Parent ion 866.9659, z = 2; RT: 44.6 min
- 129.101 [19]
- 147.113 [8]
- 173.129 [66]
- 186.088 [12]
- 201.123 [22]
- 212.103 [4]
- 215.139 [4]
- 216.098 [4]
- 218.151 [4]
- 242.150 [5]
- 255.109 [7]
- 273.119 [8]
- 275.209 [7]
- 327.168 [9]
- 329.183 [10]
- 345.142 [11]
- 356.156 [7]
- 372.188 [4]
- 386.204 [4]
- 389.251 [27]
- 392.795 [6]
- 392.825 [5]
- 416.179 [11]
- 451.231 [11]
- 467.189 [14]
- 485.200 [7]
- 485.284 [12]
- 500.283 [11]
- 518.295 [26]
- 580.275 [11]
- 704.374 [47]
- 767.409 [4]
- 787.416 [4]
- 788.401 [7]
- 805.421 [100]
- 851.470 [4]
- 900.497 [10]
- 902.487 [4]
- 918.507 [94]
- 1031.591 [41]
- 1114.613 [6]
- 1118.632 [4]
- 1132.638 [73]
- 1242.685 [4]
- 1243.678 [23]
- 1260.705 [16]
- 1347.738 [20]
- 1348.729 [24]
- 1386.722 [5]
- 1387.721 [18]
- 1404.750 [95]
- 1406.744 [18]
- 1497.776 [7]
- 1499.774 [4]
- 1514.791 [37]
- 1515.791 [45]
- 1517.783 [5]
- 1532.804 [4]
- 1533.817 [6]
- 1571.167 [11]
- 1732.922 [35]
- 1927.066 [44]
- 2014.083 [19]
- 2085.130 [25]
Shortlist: {"SLQGSQTLLTWENKK": "99%"}
Formula: C76H125N21O25; Error: +1.0 ppm; Backbone bonds with an ion: 13 of 14; Residues whose order the peaks leave open: S1-L2
Peak identities: 129.10 -> y1-H2O, 147.11 -> y1, 173.13 -> a2, 186.09 -> internal QG, 201.12 -> b2, 215.14 -> internal TL, 216.10 -> internal SQ, 242.15 -> internal LQ, 255.11 -> internal QGS-H2O, 273.12 -> internal QGS, 275.21 -> y2, 329.18 -> b3, 372.19 -> internal ENK, 386.20 -> b4, 389.25 -> y3, 500.28 -> y4-H2O, 518.30 -> y4, 704.37 -> y5, 787.42 -> y6-H2O, 788.40 -> y6-NH3, 805.42 -> y6, 900.50 -> y7-H2O, 918.51 -> y7, 1031.59 -> y8, 1132.64 -> y9, 1242.69 -> y10-H2O, 1243.68 -> y10-NH3, 1260.71 -> y10, 1347.74 -> y11, 1387.72 -> y12-NH3, 1404.75 -> y12, 1514.79 -> y13-H2O, 1515.79 -> y13-NH3, 1532.80 -> y13, 1533.82 -> y13 13C, 1732.92 -> p

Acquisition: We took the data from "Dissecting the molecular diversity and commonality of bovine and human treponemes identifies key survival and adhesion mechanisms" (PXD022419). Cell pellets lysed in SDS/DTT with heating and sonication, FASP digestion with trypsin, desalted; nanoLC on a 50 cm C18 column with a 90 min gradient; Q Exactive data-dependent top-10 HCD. Experimental condition: organism: Treponema phagedenis; material: cell pellet. The sample was digested using trypsin. Instrument = Q Exactive.